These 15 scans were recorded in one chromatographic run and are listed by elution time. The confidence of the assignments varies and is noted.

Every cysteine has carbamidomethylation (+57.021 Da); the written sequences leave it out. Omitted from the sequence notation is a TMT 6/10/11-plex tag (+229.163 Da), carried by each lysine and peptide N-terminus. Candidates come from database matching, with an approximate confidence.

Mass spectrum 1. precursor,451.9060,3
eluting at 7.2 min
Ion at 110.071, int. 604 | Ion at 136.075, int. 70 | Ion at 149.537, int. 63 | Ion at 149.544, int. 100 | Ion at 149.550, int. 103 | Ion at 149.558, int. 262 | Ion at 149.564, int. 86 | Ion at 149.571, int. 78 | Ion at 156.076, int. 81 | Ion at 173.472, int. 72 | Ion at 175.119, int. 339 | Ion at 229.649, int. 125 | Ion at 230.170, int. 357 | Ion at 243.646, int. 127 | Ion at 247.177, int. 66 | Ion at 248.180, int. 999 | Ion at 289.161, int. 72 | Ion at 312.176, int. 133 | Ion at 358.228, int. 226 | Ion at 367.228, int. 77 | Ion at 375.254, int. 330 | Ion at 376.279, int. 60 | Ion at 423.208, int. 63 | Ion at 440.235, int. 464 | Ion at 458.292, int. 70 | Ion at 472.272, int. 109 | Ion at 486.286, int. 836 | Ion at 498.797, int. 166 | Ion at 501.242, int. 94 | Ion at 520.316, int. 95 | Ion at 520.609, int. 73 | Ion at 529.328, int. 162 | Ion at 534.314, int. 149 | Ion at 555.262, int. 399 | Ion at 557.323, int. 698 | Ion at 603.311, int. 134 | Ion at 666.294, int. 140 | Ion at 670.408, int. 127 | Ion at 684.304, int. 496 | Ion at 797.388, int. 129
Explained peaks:
  175.119 y1
  312.176 y2
  440.235 y3
  555.262 y4
  684.304 y5
  797.388 y6
  358.228 b1
  486.286 b2
  557.323 b3
  670.408 b4
  423.208 y3-17
  666.294 y5-18
  458.292 a2
  529.328 a3
  110.071 immonium H
  230.170 intact tag
Candidate: QQALEN(deam)QHR (confidence 99%)
Modified residues: deamidation on N6; Molecular formula: C53[13C]4H93N18[15N]O19; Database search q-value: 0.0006; From protein: t-SNARE coiled-coil homology domain-containing protein (CTHT_0060980, G0SF67); Taxon: Chaetomium thermophilum; Residues whose order the peaks leave open: none

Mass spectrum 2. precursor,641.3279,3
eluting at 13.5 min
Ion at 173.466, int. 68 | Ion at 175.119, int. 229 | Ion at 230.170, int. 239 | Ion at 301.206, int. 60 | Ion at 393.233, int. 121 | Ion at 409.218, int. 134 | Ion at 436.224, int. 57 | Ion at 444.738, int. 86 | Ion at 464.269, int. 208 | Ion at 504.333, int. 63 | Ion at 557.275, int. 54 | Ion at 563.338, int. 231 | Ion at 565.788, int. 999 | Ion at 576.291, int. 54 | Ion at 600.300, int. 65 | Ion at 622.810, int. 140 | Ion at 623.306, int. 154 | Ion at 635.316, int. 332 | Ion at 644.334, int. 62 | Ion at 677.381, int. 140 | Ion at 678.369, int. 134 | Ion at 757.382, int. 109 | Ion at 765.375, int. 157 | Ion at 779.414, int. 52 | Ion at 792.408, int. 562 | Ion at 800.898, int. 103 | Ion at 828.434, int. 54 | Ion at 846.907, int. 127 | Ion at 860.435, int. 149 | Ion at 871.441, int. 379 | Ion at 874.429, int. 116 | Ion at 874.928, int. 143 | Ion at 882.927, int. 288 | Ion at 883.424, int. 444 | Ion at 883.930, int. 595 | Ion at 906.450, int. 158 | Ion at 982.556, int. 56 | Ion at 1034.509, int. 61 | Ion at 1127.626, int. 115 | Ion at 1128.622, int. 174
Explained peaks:
  175.119 y1
  409.218 y3
  635.316 y5
  444.738 y7(2+)
  565.788 y9(2+)
  623.306 y10(2+)
  765.375 y13(2+)
  393.233 b1
  464.269 b2
  563.338 b3
  677.381 b4
  792.408 b5
  906.450 b6
  1034.509 b7
  644.334 b9(2+)
  757.382 b11(2+)
  800.898 b12(2+)
  874.429 b13(2+)
  871.441 y7-17
  436.224 y7-17(2+)
  557.275 y9-17(2+)
  230.170 intact tag
  874.928 b13(2+) isotope
Candidate: YAVNN(deam)NQPRPESFR (confidence 85%) / YAVN(deam)NNQPRPESFR (confidence 10%)
Modified residues: deamidation on N5; Molecular formula: C81[13C]4H129N24[15N]O26; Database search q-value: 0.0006; From protein: Trehalase (CTHT_0056580, G0SCB0); Taxon: Chaetomium thermophilum; Residues whose order the peaks leave open: P8-R9, P10-E11

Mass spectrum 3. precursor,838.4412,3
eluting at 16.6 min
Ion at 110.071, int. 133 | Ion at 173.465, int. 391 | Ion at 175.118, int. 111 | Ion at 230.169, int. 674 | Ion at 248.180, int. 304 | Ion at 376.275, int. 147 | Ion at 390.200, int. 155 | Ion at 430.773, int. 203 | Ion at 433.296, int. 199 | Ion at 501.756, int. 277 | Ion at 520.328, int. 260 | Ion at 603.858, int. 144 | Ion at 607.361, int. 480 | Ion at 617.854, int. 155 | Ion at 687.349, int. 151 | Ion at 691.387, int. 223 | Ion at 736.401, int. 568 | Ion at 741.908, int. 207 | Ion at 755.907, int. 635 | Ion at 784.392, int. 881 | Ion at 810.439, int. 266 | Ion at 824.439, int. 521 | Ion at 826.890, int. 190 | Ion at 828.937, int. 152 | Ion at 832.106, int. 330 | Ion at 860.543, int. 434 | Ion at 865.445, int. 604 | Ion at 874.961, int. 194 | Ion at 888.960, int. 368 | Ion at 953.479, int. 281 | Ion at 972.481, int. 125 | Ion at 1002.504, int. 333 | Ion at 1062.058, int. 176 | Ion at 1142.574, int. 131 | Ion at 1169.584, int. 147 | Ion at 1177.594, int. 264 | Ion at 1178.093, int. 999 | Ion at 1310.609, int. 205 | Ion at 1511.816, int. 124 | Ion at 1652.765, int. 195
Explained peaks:
  376.275 y1
  433.296 y2
  520.328 y3
  607.361 y4
  736.401 y5
  865.445 y6
  1002.504 y7
  501.756 y7(2+)
  1652.765 y13
  826.890 y13(2+)
  1062.058 y15(2+)
  390.200 b1
  860.543 b3
  430.773 b3(2+)
  617.854 b7(2+)
  691.387 b8(2+)
  755.907 b9(2+)
  824.439 b10(2+)
  888.960 b11(2+)
  953.479 b12(2+)
  832.106 prec-18(3+)
  110.071 immonium H
  230.169 intact tag
Candidate: CLKPGGYFEHEESSGK as its M+1 isotope (confidence 99%)
Modified residues: only the fixed ones; Molecular formula: C103[13C]12H177N24[15N]3O33S; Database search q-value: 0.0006; From protein: Methyltransferase-like protein (CTHT_0004390, G0RZV9); Taxon: Chaetomium thermophilum; Residues whose order the peaks leave open: L2-K3, P4-Y7

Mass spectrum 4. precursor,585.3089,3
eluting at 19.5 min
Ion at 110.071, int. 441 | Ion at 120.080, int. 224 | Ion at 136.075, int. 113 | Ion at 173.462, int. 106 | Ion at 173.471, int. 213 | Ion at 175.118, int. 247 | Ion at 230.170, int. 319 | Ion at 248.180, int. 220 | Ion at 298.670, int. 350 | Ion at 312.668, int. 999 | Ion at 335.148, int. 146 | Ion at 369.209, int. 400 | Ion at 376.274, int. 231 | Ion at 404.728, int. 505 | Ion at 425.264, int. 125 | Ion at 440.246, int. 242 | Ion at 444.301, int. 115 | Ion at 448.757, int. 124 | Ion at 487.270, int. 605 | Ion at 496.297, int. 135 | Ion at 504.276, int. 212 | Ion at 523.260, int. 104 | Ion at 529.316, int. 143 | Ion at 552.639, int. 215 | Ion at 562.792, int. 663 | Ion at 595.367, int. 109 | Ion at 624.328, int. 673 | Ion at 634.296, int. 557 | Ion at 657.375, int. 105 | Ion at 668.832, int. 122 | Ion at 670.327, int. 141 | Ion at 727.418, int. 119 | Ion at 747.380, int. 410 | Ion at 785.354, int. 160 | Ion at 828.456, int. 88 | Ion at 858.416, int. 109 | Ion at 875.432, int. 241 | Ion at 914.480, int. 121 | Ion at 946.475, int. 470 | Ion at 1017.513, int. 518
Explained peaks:
  175.118 y1
  335.148 y2
  634.296 y5
  747.380 y6
  875.432 y7
  946.475 y8
  1017.513 y9
  487.270 b3
  624.328 b4
  312.668 b4(2+)
  369.209 b5(2+)
  404.728 b6(2+)
  440.246 b7(2+)
  504.276 b8(2+)
  858.416 y7-17
  110.071 immonium H
  230.170 intact tag
Candidate: EGAHLAAQLGLECR (confidence 99%)
Modified residues: only the fixed ones; Molecular formula: C71[13C]4H125N22[15N]O23S; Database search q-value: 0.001; From protein: Glucoamylase (CTHT_0002240, G0RZA2); Taxon: Chaetomium thermophilum; Residues whose order the peaks leave open: E1-A3, G10-E12

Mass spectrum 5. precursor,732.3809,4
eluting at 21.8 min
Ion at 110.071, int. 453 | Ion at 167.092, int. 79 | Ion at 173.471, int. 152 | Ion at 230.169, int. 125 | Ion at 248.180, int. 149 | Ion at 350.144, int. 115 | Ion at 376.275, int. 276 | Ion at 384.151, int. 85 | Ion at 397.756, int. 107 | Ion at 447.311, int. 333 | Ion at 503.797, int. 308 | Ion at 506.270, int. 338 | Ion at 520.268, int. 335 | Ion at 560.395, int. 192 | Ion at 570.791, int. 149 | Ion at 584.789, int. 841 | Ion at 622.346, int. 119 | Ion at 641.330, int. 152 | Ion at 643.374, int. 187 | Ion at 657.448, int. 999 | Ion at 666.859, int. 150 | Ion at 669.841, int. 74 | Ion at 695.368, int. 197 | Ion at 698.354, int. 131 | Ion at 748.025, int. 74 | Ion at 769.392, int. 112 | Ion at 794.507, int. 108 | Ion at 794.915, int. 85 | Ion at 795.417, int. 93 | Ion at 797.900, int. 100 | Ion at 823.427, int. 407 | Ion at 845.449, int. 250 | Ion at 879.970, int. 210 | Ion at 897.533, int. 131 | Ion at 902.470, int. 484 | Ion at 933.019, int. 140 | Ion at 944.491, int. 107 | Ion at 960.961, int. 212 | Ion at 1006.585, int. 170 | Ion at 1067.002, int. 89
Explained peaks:
  376.275 y1
  447.311 y2
  560.395 y3
  657.448 y4
  794.507 y5
  397.756 y5(2+)
  1006.585 y7
  503.797 y7(2+)
  666.859 y10(2+)
  695.368 y11(2+)
  794.915 y14(2+)
  823.427 y15(2+)
  879.970 y16(2+)
  944.491 y17(2+)
  643.374 b4
  845.449 b5
  902.470 b6
  520.268 b7(2+)
  584.789 b8(2+)
  641.330 b9(2+)
  669.841 b10(2+)
  698.354 b11(2+)
  769.392 b13(2+)
  797.900 b14(2+)
  960.961 b17(2+)
  1067.002 b19(2+)
  350.144 internal PDH
  384.151 internal GPND
  110.071 immonium H
  230.169 intact tag
  795.417 y14(2+) isotope
Candidate: VGAWW(ox)GHEIGGAAGPNDPDHPIAK (confidence 90%)
Modified residues: oxidation on W5; Molecular formula: C127[13C]8H198N34[15N]2O37; From protein: lytic cellulose monooxygenase (C4-dehydrogenating) (CTHT_0000930, G0RYX6); Taxon: Chaetomium thermophilum; Residues whose order the peaks leave open: V1-W4, P15-D17, P18-D19

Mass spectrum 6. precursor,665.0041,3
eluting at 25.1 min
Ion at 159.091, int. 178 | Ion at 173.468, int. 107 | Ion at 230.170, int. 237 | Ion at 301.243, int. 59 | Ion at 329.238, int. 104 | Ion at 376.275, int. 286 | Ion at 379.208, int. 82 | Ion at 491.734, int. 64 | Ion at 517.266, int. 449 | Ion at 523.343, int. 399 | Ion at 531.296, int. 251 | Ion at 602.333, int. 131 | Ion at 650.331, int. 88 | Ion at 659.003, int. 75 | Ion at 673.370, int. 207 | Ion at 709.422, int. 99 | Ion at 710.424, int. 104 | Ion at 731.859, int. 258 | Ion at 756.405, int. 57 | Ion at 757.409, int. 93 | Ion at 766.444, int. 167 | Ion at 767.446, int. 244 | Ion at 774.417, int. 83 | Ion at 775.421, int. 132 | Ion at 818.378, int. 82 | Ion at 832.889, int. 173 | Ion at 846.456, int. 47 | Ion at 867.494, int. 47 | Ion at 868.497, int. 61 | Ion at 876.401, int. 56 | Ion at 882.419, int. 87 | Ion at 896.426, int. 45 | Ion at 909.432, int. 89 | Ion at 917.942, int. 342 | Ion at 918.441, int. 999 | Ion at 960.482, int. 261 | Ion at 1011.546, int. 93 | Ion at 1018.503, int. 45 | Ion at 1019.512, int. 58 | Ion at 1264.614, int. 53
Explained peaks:
  376.275 y1
  523.343 y2
  709.422 y3
  766.444 y4
  867.494 y5
  1011.546 y7
  731.859 y12(2+)
  832.889 y14(2+)
  329.238 b1
  531.296 b3
  602.333 b4
  673.370 b5
  774.417 b6
  756.405 b6-18
  301.243 a1
  659.003 prec-18(3+)
  159.091 immonium W
  230.170 intact tag
Candidate: VSDAATADGSTGWFK, carrying a sodium ion in place of a proton (+21.982 Da) at an undetermined site (confidence 90%)
From protein: lytic cellulose monooxygenase (C4-dehydrogenating) (CTHT_0022130, G0S408); Taxon: Chaetomium thermophilum

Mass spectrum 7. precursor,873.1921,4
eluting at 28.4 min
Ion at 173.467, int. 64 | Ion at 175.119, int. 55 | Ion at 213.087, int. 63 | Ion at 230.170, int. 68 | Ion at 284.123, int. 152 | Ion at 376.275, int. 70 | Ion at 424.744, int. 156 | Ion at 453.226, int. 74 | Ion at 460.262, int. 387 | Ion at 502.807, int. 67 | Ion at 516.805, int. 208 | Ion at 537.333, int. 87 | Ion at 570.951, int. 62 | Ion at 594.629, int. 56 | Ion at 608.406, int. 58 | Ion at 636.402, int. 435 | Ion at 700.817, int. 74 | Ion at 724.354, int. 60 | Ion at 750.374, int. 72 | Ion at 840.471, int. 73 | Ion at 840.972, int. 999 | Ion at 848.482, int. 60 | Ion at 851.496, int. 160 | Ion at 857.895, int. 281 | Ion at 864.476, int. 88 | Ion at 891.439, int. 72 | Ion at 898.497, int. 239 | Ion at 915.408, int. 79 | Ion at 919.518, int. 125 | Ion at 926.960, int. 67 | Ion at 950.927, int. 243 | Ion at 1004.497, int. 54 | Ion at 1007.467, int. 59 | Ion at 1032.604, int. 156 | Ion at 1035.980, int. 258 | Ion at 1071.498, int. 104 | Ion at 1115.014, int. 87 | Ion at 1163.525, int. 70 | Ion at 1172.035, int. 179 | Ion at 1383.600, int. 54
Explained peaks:
  175.119 y1
  453.226 y3
  724.354 y5
  700.817 y11(2+)
  857.895 y14(2+)
  915.408 y15(2+)
  950.927 y16(2+)
  1007.467 y17(2+)
  1035.980 y18(2+)
  1071.498 y19(2+)
  1115.014 y20(2+)
  1172.035 y21(2+)
  537.333 b3
  636.402 b4
  848.482 b6
  424.744 b6(2+)
  919.518 b7
  460.262 b7(2+)
  1032.604 b8
  516.805 b8(2+)
  1383.600 y11-17
  1163.525 y21-17(2+)
  608.406 a4
  213.087 internal PD
  284.123 internal PDA
  230.170 intact tag
Candidate: IHGVPDALINSAGIADSNIPAETYDRDMFR as its M+2 isotope (confidence 98%)
Modified residues: only the fixed ones; Molecular formula: C149[13C]4H240N41[15N]O49S; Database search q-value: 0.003; From protein: Uncharacterized protein (CTHT_0044120, G0S908); Taxon: Chaetomium thermophilum; Residues whose order the peaks leave open: I1-G3, P5-D6, S17-I19, P20-D25, R26-D27, M28-F29

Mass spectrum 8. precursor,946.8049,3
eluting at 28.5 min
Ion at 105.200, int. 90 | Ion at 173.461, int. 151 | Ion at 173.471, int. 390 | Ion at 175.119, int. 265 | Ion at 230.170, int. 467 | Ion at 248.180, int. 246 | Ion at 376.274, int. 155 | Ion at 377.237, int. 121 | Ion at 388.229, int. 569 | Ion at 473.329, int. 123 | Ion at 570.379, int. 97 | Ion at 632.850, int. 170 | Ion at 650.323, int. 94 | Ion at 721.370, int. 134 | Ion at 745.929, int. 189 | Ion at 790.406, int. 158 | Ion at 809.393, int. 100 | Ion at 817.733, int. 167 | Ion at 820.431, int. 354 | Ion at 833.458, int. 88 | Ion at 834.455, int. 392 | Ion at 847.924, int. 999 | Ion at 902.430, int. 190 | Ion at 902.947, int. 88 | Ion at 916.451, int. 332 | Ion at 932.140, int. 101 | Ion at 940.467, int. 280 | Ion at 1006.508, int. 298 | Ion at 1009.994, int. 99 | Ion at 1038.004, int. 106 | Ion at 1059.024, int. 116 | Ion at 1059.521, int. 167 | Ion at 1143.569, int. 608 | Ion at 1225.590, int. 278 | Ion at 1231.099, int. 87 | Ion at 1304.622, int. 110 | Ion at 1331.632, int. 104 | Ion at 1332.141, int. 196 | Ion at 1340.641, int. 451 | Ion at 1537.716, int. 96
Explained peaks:
  175.119 y1
  388.229 y3
  650.323 y5
  820.431 y7
  1006.508 y8
  1143.569 y9
  1059.024 y15(2+)
  1231.099 y18(2+)
  377.237 b1
  721.370 b4
  632.850 b7(2+)
  790.406 b9(2+)
  847.924 b10(2+)
  916.451 b11(2+)
  1038.004 b13(2+)
  1225.590 b16(2+)
  1332.141 b18(2+)
  940.467 prec-18(3+)
  230.170 intact tag
  1059.521 y15(2+) isotope
Candidate: FNTEGKEWEDHWGLFDVNR as its M+1 isotope (confidence 99%)
Modified residues: only the fixed ones; Molecular formula: C124[13C]8H187N31[15N]2O37; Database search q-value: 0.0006; From protein: glucan endo-1,3-beta-D-glucosidase (CTHT_0003990, G0RZS2); Taxon: Chaetomium thermophilum; Residues whose order the peaks leave open: N2-E4, G5-E7, W8-E9, F15-D16, V17-N18

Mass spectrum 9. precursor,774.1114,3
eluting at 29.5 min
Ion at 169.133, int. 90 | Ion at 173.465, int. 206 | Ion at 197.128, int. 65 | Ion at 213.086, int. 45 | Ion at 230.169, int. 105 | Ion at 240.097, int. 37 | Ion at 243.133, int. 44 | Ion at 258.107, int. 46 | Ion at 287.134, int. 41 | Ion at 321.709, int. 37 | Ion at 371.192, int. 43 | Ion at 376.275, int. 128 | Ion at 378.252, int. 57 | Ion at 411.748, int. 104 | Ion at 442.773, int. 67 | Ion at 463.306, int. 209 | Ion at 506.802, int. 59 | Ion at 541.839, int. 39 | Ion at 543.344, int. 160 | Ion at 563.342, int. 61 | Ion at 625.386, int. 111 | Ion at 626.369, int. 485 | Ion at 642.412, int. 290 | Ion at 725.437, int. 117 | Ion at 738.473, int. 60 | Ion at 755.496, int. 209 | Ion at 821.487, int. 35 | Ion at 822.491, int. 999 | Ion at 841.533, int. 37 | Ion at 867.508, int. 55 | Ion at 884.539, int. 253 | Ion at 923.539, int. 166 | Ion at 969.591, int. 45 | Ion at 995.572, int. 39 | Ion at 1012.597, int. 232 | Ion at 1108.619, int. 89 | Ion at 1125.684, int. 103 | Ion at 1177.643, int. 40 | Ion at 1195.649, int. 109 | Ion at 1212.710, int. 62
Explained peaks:
  543.344 b3
  642.412 b4
  755.496 b5
  884.539 b6
  230.169 intact tag
Candidate: ALEVLEDVGKWAEFVR as its M+1 isotope (confidence 35%)

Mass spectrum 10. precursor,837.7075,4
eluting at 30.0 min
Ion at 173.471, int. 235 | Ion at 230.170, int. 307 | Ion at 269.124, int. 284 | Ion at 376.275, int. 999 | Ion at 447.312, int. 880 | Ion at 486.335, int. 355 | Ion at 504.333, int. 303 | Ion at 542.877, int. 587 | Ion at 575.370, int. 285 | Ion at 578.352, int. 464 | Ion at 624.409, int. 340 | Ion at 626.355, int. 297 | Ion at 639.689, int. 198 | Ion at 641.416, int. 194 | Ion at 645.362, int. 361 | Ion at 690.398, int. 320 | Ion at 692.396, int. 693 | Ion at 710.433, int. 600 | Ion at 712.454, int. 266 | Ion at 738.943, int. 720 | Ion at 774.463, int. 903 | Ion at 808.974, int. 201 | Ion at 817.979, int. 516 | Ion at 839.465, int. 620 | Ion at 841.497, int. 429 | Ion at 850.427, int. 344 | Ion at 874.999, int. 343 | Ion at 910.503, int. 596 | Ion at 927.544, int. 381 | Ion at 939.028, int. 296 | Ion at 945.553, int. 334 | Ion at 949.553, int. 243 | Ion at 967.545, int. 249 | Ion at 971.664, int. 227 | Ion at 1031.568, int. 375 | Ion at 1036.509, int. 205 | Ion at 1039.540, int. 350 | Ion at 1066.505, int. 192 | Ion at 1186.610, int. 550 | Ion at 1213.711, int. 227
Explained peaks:
  376.275 y1
  447.312 y2
  578.352 y3
  692.396 y4
  839.465 y5
  910.503 y6
  1039.540 y7
  1186.610 y8
  971.664 b5
  486.335 b5(2+)
  542.877 b6(2+)
  624.409 b7(2+)
  710.433 b9(2+)
  738.943 b10(2+)
  774.463 b11(2+)
  817.979 b12(2+)
  874.999 b13(2+)
  939.028 b14(2+)
  967.545 b15(2+)
  1031.568 b16(2+)
  808.974 b12-18(2+)
  230.170 intact tag
Candidate: KATVILYGDGASNQGQVFEAFNMAK as its M+1 isotope (confidence 99%)
Modified residues: only the fixed ones; Molecular formula: C142[13C]12H243N34[15N]3O43S; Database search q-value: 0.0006; From protein: Pyruvate dehydrogenase E1 component subunit alpha, mitochondrial (CTHT_0069820, G0SHF3); Taxon: Chaetomium thermophilum; Residues whose order the peaks leave open: K1-I5, G8-D9

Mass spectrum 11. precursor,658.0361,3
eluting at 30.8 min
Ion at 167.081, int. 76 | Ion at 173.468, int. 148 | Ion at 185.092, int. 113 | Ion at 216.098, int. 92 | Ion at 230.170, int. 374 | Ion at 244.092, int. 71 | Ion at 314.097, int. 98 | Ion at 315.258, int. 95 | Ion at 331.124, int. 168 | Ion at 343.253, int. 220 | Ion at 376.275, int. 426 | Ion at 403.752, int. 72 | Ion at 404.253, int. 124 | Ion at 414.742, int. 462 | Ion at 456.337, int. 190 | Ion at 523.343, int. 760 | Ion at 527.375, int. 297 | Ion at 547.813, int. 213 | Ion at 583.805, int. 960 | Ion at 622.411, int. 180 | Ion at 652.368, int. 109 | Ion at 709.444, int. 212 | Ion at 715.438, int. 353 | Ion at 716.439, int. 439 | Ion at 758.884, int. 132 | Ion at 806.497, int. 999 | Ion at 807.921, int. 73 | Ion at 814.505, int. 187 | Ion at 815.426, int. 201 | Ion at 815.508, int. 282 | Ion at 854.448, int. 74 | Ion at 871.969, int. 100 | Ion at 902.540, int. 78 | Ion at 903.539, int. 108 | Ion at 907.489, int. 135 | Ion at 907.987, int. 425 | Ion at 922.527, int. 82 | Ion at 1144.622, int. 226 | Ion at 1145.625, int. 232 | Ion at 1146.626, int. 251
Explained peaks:
  376.275 y1
  523.343 y2
  622.411 y3
  709.444 y4
  806.497 y5
  403.752 y5(2+)
  758.884 y12(2+)
  815.426 y13(2+)
  343.253 b1
  456.337 b2
  527.375 b3
  715.438 b5
  814.505 b6
  315.258 a1
  167.081 internal PS-18
  185.092 internal PS
  216.098 internal SQ
  230.170 intact tag
Candidate: LLAMGVSQDPSVFK, carrying a sodium ion in place of a proton (+21.982 Da) at an undetermined site (confidence 90%)
From protein: Septin-like protein (CTHT_0032480, G0S572); Taxon: Chaetomium thermophilum

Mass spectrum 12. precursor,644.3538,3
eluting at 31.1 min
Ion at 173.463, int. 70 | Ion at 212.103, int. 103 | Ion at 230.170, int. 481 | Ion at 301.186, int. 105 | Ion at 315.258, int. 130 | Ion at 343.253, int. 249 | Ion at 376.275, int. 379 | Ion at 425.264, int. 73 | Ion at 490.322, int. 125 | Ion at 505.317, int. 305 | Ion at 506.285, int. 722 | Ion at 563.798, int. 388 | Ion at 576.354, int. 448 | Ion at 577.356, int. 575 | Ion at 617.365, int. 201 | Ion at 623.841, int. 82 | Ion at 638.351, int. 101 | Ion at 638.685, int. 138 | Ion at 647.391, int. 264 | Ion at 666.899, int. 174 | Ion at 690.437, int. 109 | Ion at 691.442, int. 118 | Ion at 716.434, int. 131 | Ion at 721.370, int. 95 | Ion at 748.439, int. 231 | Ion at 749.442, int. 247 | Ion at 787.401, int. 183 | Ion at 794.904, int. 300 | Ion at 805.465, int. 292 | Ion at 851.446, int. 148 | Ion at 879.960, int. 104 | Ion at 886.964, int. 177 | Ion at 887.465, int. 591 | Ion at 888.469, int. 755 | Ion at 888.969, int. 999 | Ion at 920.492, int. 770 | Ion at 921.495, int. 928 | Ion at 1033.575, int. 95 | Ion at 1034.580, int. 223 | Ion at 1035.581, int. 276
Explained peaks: no ion series assigned
Candidate: no peptide assigned

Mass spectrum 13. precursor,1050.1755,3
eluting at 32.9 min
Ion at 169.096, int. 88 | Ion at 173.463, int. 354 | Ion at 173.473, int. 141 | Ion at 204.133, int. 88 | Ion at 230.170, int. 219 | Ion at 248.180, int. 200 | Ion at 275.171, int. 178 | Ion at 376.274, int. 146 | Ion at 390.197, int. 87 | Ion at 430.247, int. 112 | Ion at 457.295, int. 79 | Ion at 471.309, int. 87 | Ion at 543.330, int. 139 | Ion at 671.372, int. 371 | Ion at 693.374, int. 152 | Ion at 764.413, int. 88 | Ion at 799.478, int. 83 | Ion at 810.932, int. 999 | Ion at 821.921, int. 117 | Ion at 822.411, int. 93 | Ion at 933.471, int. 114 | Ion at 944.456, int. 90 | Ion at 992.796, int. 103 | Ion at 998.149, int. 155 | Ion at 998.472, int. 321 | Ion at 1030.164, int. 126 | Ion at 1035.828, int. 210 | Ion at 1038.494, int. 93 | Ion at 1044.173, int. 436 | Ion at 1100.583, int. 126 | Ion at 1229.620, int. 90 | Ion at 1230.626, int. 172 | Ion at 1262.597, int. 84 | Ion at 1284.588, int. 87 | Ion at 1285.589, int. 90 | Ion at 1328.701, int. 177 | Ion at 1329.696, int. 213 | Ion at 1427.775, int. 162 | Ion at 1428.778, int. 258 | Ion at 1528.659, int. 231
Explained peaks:
  810.932 y13(2+)
  430.247 b2
  543.330 b3
  1284.588 b9
  1528.659 b11
  944.456 y8-17
  1044.173 prec-18(3+)
  230.170 intact tag
  1285.589 b9 isotope
Candidate: EAIPENYTDEDIRNYLWQTLNSGR with a sodium ion in place of a proton (+21.982 Da); the site is not settled (confidence 40%)

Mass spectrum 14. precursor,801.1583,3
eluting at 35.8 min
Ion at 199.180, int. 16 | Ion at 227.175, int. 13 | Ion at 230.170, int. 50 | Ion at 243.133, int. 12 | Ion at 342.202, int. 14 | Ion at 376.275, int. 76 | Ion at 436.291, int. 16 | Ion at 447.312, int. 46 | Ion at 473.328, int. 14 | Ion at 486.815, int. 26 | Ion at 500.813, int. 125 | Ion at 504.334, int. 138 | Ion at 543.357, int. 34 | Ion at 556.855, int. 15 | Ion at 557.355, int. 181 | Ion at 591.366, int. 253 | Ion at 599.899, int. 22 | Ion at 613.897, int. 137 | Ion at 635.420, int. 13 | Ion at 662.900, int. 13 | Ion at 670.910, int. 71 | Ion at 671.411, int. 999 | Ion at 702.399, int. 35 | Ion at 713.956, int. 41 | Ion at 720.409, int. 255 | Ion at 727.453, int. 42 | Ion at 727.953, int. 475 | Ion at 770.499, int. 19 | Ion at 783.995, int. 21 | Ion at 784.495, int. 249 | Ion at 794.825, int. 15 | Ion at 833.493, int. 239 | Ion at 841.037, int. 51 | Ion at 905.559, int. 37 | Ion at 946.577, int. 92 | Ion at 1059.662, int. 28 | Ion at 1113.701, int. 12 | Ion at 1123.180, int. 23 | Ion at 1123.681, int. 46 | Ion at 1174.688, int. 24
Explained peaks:
  376.275 y1
  447.312 y2
  504.334 y3
  591.366 y4
  720.409 y5
  833.493 y6
  946.577 y7
  1059.662 y8
  1174.688 y9
  436.291 b4(2+)
  500.813 b5(2+)
  1113.701 b6
  557.355 b6(2+)
  613.897 b7(2+)
  671.411 b8(2+)
  727.953 b9(2+)
  784.495 b10(2+)
  841.037 b11(2+)
  905.559 b12(2+)
  702.399 y5-18
  662.900 b8-17(2+)
  794.825 prec-18(3+)
  199.180 internal LI-28
  227.175 internal LI
  243.133 internal EL
  342.202 internal LID
  230.170 intact tag
Candidate: GKLNELIDIIIESGAK as its M+1 isotope (confidence 99%)
Modified residues: only the fixed ones; Molecular formula: C100[13C]12H193N22[15N]3O31; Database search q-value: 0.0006; From protein: 2-nitropropane dioxygenase-like protein (CTHT_0038630, G0S8M6); Taxon: Chaetomium thermophilum; Residues whose order the peaks leave open: G1-N4

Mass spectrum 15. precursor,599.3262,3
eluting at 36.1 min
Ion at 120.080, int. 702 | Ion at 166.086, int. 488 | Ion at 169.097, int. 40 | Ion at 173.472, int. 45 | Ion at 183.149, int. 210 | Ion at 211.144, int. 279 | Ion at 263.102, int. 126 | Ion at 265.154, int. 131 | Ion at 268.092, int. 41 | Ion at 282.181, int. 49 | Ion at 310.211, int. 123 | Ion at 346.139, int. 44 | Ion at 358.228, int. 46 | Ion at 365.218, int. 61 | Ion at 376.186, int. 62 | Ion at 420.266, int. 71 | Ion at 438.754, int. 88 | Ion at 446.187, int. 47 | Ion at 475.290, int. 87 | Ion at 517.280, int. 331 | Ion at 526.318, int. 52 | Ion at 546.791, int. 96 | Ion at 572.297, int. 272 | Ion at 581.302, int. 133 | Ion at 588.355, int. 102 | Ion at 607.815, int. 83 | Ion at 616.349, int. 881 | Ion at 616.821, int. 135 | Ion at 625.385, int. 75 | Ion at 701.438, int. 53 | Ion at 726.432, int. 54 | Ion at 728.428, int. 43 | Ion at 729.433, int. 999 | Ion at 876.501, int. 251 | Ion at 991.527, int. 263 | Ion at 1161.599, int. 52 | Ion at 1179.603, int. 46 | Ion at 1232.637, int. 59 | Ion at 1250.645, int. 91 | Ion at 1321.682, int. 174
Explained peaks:
  166.086 y1
  265.154 y2
  475.290 y4
  517.280 b3
  616.349 b4
  729.433 b5
  876.501 b6
  991.527 b7
  1179.603 b9
  1250.645 b10
  1321.682 b11
  1161.599 b9-18
  1232.637 b10-18
  588.355 a4
  701.438 a5
  169.097 internal AP
  183.149 internal PL-28
  211.144 internal PL
  263.102 internal FD
  282.181 internal APL
  310.211 internal PLV
  376.186 internal LFD
  120.080 immonium F
Candidate: TGEVLFDTSAAPLVF (confidence 99%)
Modified residues: only the fixed ones; Molecular formula: C81[13C]4H131N16[15N]O25; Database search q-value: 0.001; From protein: Probable alpha/beta-glucosidase agdC (CTHT_0050770, G0SD45); Taxon: Chaetomium thermophilum; Residues whose order the peaks leave open: T1-E3, T8-S9, P12-L13

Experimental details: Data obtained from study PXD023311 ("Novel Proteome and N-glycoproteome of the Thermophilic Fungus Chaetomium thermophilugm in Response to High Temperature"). This one is from Thermochaetoides thermophila. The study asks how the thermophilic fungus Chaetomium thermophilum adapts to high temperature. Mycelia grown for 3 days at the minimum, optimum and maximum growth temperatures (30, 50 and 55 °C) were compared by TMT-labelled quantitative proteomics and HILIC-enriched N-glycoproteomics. The protease used was trypsin. Fragment spectra were generated by HCD and measured on Q Exactive Plus.